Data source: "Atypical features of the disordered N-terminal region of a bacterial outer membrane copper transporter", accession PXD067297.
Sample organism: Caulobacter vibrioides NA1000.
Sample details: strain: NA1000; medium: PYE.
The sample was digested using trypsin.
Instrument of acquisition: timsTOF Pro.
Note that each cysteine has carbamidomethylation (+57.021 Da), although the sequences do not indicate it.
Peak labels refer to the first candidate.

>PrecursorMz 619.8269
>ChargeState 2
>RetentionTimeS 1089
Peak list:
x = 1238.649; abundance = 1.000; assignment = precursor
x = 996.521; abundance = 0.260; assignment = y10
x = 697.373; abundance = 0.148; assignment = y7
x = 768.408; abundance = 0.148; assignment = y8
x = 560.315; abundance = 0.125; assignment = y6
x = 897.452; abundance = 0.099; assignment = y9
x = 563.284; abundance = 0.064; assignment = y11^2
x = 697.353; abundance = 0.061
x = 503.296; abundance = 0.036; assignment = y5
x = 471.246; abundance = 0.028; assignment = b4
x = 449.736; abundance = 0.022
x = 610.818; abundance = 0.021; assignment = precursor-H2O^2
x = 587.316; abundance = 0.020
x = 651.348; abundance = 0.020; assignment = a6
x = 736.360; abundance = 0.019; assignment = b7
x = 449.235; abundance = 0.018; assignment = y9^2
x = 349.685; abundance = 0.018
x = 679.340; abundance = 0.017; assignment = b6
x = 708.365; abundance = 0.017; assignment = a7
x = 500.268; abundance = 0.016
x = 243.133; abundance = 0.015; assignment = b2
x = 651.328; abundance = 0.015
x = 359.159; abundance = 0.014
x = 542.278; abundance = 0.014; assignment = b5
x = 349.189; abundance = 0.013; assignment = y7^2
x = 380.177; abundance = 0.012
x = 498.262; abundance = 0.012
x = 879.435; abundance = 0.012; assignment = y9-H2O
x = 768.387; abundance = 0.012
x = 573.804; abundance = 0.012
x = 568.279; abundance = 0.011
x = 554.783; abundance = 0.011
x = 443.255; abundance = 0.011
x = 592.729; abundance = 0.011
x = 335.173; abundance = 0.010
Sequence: IEVEAHGGGLTR
Probability correct: 99%
Calculated monoisotopic mass: 1237.6415 Da; Intensity explained: 89%; Bond coverage: 7 of 11; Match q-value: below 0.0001; Species: Caulobacter vibrioides; Precursor neutral mass: 1237.639 Da; Residues whose order the peaks leave open: G8-R12